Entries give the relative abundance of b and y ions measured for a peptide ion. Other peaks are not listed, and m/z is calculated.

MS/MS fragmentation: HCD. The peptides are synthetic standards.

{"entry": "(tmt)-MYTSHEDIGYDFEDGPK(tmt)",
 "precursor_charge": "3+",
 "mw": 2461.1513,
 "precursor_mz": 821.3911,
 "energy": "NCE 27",
 "masses": [376.276, 425.210, 473.328, 489.731, 530.350, 547.245, 603.787, 632.297, 645.377, 712.354, 713.829, 771.343, 774.419, 844.877, 849.413, 909.398, 921.488, 966.912, 978.455, 995.422, 1036.515, 1199.578, 1206.566, 1256.600, 1484.711],
 "heights": [12, 8, 21, 15, 45, 100, 33, 50, 27, 9, 15, 62, 21, 12, 6, 18, 20, 20, 6, 6, 19, 7, 4, 17, 4],
 "annotation": ["y1+", "b5++", "y2+", "b6++", "y3+", "b7++", "b8++", "b9++", "y4+", "b4+", "b10++", "b11++", "y5+", "b12++", "b5+", "b13++", "y6+", "b14++", "b6+", "b15++", "y7+", "y8+", "b8+", "y9+", "y11+"]}

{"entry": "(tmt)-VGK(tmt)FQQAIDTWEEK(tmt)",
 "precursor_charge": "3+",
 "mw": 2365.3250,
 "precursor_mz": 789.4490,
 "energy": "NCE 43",
 "masses": [329.239, 372.263, 376.276, 386.260, 445.797, 505.318, 509.826, 573.855, 609.374, 634.361, 665.916, 723.429, 743.518, 773.953, 820.440, 890.586, 921.488, 1018.645, 1036.515, 1146.703],
 "heights": [43, 20, 97, 14, 16, 64, 63, 100, 52, 47, 10, 43, 15, 7, 28, 9, 26, 9, 13, 7],
 "annotation": ["b1+", "b3++", "y1+", "b2+", "b4++", "y2+", "b5++", "b6++", "b7++", "y3+", "b8++", "b9++", "b3+", "b10++", "y4+", "b4+", "y5+", "b5+", "y6+", "b6+"]}

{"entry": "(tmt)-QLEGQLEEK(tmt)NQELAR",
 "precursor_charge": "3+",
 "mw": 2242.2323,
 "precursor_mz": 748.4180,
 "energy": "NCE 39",
 "masses": [175.119, 246.156, 358.229, 359.240, 471.313, 488.283, 544.325, 600.355, 608.846, 616.341, 657.377, 673.367, 729.909, 730.384, 757.435, 785.435, 814.456, 822.449, 878.486, 886.971, 898.520, 943.007, 943.513, 999.549, 1027.562, 1035.068, 1087.642, 1156.605, 1216.685, 1345.727, 1643.891],
 "heights": [73, 12, 100, 47, 42, 8, 18, 54, 21, 15, 19, 6, 9, 24, 22, 46, 13, 20, 12, 12, 14, 16, 26, 10, 12, 18, 5, 8, 4, 4, 2],
 "annotation": ["y1+", "y2+", "b1+", "y3+", "b2+", "y4+", "y7++", "b3+", "y8++", "y5+", "b4+", "y9++", "y10++", "y6+", "b9++", "b5+", "b10++", "y12++", "b11++", "y13++", "b6+", "b12++", "y14++", "b13++", "b7+", "b14++", "y7+", "b8+", "y8+", "y9+", "y12+"]}

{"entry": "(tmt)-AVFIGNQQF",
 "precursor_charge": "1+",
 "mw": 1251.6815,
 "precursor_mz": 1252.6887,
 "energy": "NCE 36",
 "masses": [166.086, 301.207, 400.276, 547.344, 660.428, 717.450, 831.493, 959.551, 1087.610],
 "heights": [1, 60, 87, 100, 23, 17, 13, 6, 1],
 "annotation": ["y1+", "b1+", "b2+", "b3+", "b4+", "b5+", "b6+", "b7+", "b8+"]}

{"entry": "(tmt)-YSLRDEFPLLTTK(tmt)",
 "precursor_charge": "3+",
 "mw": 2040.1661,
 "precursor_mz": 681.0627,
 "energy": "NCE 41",
 "masses": [375.229, 376.276, 393.234, 432.742, 451.300, 477.323, 480.266, 497.264, 570.798, 578.371, 593.350, 619.324, 675.866, 691.455, 724.919, 732.408, 749.451, 781.461, 782.932, 804.539, 824.977, 833.456, 864.478, 901.592, 993.520, 1048.660, 1140.589, 1177.703, 1237.641, 1292.730, 1350.725, 1463.810, 1564.857],
 "heights": [11, 55, 15, 56, 2, 59, 20, 69, 28, 100, 19, 63, 43, 59, 1, 33, 4, 2, 5, 20, 6, 3, 10, 40, 17, 8, 12, 3, 2, 3, 9, 4, 1],
 "annotation": ["b4++", "y1+", "b1+", "b5++", "y6++", "y2+", "b2+", "b6++", "b7++", "y3+", "b3+", "b8++", "b9++", "y4+", "y10++", "b10++", "b4+", "y11++", "b11++", "y5+", "y12++", "b12++", "b5+", "y6+", "b6+", "y7+", "b7+", "y8+", "b8+", "y9+", "b9+", "b10+", "b11+"]}